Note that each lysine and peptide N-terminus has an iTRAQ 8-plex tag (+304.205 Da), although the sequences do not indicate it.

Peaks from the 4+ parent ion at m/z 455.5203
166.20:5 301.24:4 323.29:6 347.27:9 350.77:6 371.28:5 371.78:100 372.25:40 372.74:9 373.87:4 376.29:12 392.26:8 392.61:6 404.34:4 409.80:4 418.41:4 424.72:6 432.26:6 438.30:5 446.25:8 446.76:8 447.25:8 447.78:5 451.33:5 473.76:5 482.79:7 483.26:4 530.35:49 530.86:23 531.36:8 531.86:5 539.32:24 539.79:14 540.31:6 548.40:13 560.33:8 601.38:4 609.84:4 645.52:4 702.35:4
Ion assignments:
y4++	371.78
y2-H2O or b7-H2O++	530.35
b7++	539.32
y2	548.40
b1	376.29
y7++	560.33
y1	451.33
y3	645.52
b3	601.38
Best candidate: APQVYTIPPPK
Est. probability: 0.99
Formula: C72[13C]14H139N19[15N]2O21
Calculated monoisotopic mass: 1818.0865 Da
Share of listed intensity explained: 48%

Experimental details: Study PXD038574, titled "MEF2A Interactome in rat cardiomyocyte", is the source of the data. In terms of species, the sample is from Rattus norvegicus. The sample: strain: Sprague Dawley; material: primary neonatal cardiomyocytes; treatment: anti-Flag immunoprecipitation; medium: DMEM/F12 with 10% fetal bovine serum; mixed conditions: 3 Flag-MEF2A transfected and 3 non-transfected control IPs. The proteins had been digested by trypsin. The mass spectrometer used was Orbitrap Fusion, with CID as the fragmentation method. Fragments were measured at unit resolution, so match them within 0.5 m/z.